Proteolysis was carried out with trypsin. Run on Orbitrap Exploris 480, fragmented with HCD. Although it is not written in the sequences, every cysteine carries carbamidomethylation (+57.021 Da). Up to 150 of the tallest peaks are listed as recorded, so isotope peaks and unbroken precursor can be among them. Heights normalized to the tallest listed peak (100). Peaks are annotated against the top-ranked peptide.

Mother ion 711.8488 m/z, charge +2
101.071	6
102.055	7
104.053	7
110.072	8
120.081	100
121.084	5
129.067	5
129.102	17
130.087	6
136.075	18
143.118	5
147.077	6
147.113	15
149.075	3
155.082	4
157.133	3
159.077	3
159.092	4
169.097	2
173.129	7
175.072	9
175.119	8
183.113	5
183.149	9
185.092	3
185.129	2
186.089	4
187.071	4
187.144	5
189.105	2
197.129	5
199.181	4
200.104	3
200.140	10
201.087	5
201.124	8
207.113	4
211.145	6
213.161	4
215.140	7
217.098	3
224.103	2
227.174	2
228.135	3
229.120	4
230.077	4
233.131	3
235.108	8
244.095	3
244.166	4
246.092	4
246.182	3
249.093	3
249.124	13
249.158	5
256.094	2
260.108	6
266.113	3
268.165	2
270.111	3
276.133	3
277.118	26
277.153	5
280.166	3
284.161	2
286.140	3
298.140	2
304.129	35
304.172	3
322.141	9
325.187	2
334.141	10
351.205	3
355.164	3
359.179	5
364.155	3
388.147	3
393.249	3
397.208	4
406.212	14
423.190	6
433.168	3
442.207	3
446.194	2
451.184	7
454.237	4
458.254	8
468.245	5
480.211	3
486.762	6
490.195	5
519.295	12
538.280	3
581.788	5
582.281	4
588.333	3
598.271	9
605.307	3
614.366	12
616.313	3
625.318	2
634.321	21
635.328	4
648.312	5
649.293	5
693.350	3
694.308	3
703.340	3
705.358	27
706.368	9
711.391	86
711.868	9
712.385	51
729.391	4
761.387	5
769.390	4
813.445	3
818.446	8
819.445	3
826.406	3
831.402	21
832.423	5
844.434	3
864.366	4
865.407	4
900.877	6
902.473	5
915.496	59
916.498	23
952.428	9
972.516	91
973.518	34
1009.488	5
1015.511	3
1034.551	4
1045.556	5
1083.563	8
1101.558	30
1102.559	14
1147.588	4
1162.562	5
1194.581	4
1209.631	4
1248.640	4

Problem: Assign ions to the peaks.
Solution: 147.113 [y1], 246.182 [y2], 406.212 [y3], 519.295 [y4], 634.321 [y5], 705.358 [y6], 818.446 [y7], 915.496 [y8], 458.254 [y8++], 972.516 [y9], 486.762 [y9++], 1101.558 [y10], 1248.640 [y11], 175.072 [b2], 322.141 [b3], 451.184 [b4], 129.102 [y1-H2O], 130.087 [y1-NH3], 616.313 [y5-H2O], 1083.563 [y10-H2O], 304.129 [b3-H2O], 433.168 [b4-H2O], 490.195 [b5-H2O], 147.077 [a2], 423.190 [a4], 703.340 [prec-NH3++], 155.082 [GP internal], 157.133 [LA-CO internal], 159.077 [EG-CO internal], 183.149 [PL-CO internal], 185.129 [LA internal], 187.071 [EG internal], 201.124 [DL-CO internal], 207.113 [SF-CO internal], 211.145 [PL internal], 217.098 [SF-H2O internal], 229.120 [DL internal], 235.108 [SF internal], 249.124 [FE-CO internal], 260.108 [CV internal], 268.165 [GPL internal], 277.118 [FE internal], 334.141 [FEG internal], 397.208 [EGPL internal], 102.055 [E immonium], 120.081 [F immonium], 121.084 [F immonium 13C], 635.328 [y5 13C], 706.368 [y6 13C], 819.445 [y7 13C], 916.498 [y8 13C], 973.518 [y9 13C], 1102.559 [y10 13C]

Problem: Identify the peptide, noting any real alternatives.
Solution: SSFEGPLADLCVK (0.99)

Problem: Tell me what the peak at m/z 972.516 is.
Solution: m/z 972.516 is labelled y9, which refers to the last 9 residues (GPLADLCVK), charge 1+.

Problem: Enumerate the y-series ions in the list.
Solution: y1, y2, y3, y4, y5, y6, y7, y8, y9, y10 and y11.

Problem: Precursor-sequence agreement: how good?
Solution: m/z (calc) = 711.8503; error = -2.1 ppm.

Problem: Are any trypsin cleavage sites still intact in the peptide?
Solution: None were missed.